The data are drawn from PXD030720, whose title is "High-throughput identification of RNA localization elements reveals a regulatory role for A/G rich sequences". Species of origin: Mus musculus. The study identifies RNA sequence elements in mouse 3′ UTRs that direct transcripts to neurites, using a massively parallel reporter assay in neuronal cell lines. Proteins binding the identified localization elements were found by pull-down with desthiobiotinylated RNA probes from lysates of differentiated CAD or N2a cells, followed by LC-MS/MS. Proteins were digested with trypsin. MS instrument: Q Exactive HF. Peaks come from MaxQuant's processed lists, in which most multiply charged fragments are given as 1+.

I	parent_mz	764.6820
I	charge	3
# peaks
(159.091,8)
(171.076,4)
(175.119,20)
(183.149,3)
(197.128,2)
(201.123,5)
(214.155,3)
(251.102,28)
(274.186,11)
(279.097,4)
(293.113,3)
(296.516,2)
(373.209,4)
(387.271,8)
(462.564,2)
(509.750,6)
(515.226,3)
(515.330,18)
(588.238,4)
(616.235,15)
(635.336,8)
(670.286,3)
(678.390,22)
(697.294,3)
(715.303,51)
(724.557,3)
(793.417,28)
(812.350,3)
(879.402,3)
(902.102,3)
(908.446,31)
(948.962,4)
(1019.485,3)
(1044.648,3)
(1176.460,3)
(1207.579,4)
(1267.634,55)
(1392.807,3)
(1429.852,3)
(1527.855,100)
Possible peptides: {"DYEAHVPSWGNQDDYQLVR": "very strong, 99%"}
Modifications: none | Precursor mass error: -0.1 ppm | Matched intensity: 56% | Bond coverage: 12 of 18 | Protein match: Casein kinase II subunit alpha' (Csnk2a2, O54833) | Precursor neutral mass: 2291.024 Da | Termini: one end was not made by the enzyme
Explained peaks: 175.119 is y1, 274.186 is y2, 387.271 is y3, 515.330 is y4, 678.390 is y5, 793.417 is y6, 908.446 is y7, 1207.579 is y10, 279.097 is b2, 616.235 is b5, 715.303 is b6, 812.350 is b7, 1019.485 is y8-17, 509.750 is y8-18^2+, 697.294 is b6-18, 251.102 is a2, 588.238 is a5, 197.128 is internal-VP, 293.113 is internal-YE, 159.091 is immonium W